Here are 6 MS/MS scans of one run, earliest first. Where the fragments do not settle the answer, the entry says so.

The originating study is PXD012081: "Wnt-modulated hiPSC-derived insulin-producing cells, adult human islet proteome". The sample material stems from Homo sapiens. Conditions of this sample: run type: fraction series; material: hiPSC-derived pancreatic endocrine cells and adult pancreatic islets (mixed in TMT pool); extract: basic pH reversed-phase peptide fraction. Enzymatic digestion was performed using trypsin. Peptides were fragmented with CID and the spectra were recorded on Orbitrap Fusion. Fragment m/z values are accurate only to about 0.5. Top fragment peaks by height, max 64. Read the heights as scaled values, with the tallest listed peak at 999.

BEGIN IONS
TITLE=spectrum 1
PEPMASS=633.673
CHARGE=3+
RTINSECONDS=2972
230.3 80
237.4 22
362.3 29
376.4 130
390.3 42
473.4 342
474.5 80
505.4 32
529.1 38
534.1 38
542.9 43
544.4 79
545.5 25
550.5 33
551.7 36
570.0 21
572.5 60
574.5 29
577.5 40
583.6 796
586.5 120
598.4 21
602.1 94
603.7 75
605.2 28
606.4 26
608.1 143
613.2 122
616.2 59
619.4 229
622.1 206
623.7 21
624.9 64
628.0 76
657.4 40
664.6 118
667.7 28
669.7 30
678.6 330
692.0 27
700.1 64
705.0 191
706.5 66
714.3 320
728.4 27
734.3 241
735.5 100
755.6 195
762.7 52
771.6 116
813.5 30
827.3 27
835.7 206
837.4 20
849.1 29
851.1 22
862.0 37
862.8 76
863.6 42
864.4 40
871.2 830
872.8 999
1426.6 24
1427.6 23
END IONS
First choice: unknown

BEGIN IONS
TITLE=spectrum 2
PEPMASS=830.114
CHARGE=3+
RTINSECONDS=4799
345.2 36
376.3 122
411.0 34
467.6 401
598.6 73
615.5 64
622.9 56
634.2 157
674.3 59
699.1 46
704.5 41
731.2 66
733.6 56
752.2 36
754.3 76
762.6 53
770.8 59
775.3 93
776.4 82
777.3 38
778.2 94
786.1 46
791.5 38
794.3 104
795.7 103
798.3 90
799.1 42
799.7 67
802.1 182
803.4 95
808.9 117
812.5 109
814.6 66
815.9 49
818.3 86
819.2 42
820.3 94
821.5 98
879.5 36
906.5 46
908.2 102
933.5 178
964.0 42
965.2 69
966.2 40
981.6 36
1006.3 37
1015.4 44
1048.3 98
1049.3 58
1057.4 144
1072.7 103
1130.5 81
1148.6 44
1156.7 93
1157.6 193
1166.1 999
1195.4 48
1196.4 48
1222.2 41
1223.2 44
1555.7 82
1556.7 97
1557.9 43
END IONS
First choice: [TMT6plex]-DNSQGAYQEAFDISK[TMT6plex]K[TMT6plex] - 0.99
Modified residues: a TMT 6/10/11-plex tag on the N-terminus, a TMT 6/10/11-plex tag on K15 and a TMT 6/10/11-plex tag on K16
Protein match: 14-3-3 protein theta (YWHAQ, P27348)
Residues: 143-158
Order not shown by the fragments: S3-Q4, Q8-E9, F11-D12, S14-K15
Fragment assignments: b_1 345.2; y_1 376.3; y_4(2+) 467.6; y_7(2+) 634.2; b_4 674.3; b_5 731.2; y_9(2+) 762.6; b_12(2+) 778.2; b_6 802.1; y_3-NH3 803.4; y_3 820.3; y_11(2+) 879.5; y_12(2+) 908.2; y_4 933.5; b_7 965.2; b_7 13C 966.2; y_14(2+) 1015.4; b_15(2+) 1057.4; y_15(2+) 1072.7; y_6 1195.4; b_9 1222.2; b_12 1555.7; b_12 13C 1556.7

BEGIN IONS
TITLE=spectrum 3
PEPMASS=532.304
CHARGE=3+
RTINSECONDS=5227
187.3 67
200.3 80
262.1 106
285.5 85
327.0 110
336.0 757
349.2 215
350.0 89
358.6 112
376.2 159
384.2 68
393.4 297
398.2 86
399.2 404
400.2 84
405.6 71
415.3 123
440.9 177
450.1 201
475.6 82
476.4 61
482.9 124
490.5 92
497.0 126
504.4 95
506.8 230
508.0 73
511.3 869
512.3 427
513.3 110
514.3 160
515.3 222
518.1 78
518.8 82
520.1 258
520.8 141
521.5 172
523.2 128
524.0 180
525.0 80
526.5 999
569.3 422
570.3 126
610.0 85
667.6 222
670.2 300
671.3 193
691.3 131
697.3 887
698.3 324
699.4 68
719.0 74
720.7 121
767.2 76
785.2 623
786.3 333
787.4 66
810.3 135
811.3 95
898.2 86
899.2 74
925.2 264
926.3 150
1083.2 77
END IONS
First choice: [TMT6plex]-PAIWIDTGIHSR - 0.99
Modified residues: a TMT 6/10/11-plex tag on the N-terminus
Order not shown by the fragments: P1-A2, G8-I9, S11-R12
Fragment assignments: y_3(2+) 200.3; y_2 262.1; y_6(2+) 336.0; y_7-H2O(2+) 384.2; y_7(2+) 393.4; b_2 398.2; y_3 399.2; y_3 13C 400.2; y_8(2+) 450.1; b_3 511.3; b_7(2+) 514.3; parent-H2O(3+) 526.5; y_5 569.3; y_5 13C 570.3; b_10(2+) 667.6; y_6 670.2; b_4 697.3; b_4 13C 698.3; y_7-H2O 767.2; y_7 785.2; y_7 13C 786.3; b_5 810.3; y_8 898.2

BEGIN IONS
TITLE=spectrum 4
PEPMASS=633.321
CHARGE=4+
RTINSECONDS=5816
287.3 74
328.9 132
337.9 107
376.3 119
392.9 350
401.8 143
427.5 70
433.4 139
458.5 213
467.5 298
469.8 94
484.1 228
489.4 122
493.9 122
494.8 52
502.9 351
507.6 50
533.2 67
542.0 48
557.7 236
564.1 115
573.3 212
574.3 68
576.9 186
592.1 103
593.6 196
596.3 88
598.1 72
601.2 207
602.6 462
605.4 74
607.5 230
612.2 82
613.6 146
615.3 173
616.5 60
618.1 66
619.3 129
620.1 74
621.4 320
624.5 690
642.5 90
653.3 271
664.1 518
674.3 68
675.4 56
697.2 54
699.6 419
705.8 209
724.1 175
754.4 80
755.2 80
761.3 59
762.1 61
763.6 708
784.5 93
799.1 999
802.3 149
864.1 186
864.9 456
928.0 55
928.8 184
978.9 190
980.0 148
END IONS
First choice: [TMT6plex]-GNTATQMAQALSLNTEEDIHR isolated at M+1 - 0.98
Modified residues: a TMT 6/10/11-plex tag on the N-terminus
Protein match: Serpin B9 (SERPINB9, P50453)
Residues: 48-68
Order not shown by the fragments: N2-A4, L13-R21
Fragment assignments: b_1 287.3; b_8(2+) 502.9; y_14(3+) 533.2; y_9(2+) 564.1; b_4 573.3; b_4 13C 574.3; y_15(3+) 576.9; b_10(2+) 602.6; y_10(2+) 607.5; y_17(3+) 653.3; y_11(2+) 664.1; b_5 674.3; y_12(2+) 699.6; y_13(2+) 763.6; y_14(2+) 799.1; b_6 802.3; y_15(2+) 864.9; y_16(2+) 928.8; y_17(2+) 978.9

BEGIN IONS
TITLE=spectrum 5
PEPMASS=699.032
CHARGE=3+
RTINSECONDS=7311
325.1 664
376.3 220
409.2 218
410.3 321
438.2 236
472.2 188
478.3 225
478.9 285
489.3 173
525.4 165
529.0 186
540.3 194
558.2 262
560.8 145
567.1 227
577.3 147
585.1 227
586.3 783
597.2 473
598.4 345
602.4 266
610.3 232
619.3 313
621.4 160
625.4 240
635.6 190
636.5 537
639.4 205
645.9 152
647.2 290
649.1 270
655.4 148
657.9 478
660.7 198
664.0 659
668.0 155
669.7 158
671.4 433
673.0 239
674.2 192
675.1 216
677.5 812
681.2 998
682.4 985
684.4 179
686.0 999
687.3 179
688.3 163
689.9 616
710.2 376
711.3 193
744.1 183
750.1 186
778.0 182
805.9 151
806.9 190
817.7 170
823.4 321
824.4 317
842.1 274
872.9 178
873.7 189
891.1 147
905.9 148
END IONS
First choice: [TMT6plex]-M[Oxidation]SAYSGITDVIIGMPHR isolated at M+2 - 0.75
Fragment assignments: y_3 409.2; y_4 540.3; b_9(2+) 586.3; y_5 597.2; b_10(2+) 635.6; y_6 710.2; y_6 13C 711.3; y_7 823.4

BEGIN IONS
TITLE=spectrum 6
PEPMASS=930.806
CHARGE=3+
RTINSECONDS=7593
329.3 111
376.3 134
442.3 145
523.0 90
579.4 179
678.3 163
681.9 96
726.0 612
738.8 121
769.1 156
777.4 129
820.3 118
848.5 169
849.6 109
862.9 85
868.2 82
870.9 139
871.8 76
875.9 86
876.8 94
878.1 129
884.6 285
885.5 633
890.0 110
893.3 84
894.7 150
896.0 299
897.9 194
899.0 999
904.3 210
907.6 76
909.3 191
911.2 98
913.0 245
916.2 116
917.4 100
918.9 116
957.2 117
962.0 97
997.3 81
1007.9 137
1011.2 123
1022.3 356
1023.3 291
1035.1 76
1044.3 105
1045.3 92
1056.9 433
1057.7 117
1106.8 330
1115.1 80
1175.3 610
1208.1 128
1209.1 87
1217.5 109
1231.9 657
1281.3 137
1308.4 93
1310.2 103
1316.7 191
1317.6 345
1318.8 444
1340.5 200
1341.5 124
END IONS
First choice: no reliable match